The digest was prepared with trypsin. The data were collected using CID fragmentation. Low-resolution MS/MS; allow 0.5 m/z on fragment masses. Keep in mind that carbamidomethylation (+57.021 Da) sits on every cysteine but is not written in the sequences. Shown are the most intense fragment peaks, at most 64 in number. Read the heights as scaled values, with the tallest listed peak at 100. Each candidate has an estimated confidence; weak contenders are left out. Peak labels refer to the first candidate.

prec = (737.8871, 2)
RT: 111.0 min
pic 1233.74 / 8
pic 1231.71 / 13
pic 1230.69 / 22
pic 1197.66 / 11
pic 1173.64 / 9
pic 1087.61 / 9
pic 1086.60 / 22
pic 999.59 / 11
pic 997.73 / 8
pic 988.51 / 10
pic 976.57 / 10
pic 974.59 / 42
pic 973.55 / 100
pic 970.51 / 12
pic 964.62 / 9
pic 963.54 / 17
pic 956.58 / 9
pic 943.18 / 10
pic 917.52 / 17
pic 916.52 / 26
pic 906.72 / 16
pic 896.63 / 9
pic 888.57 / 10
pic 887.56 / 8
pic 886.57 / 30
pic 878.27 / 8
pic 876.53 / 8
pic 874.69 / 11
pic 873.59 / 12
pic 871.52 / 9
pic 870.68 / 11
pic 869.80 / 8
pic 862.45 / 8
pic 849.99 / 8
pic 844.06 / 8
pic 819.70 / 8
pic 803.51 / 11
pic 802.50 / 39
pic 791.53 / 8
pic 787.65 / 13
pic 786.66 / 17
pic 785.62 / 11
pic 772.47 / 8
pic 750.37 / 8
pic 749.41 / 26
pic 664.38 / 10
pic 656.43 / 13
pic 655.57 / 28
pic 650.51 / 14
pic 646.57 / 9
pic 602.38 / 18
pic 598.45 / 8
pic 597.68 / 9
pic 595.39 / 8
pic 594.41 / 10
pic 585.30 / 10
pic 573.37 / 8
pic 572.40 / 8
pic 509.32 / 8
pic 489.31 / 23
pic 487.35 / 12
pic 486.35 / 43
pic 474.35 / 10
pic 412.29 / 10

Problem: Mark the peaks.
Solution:
- y4, 489.31
- y5 +I, 602.38
- y7 +LS, 802.50
- y8 +N, 916.52
- y9 +G, 973.55
- y10 +L, 1086.60
- y11 +S, 1173.64
- y12 +G, 1230.69
- y13^2 +P, 664.38
- b9, 873.59
- a5, 474.35
- y7 iso1, 803.51
- y8 iso1, 917.52
- y9 iso1, 974.59
- y10 iso1, 1087.61
- y12 iso1, 1231.71

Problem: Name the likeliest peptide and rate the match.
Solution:
  FPGSLGNLSINAER, 0.99

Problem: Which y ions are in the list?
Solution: y4, y5, y7, y8, y9, y10, y11, y12 and y13.

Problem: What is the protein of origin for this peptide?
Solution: Branched-chain amino acid transport system substrate-binding protein (livJ, Q6MGQ1, Bdellovibrio bacteriovorus), residues 520 to 533.

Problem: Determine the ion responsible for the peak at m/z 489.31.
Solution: At m/z 489.31: y4, corresponding to the last 4 residues (NAER), charge 1+.

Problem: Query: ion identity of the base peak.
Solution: That's y9 at m/z 973.55, in other words the last 9 residues (GNLSINAER), charge 1+.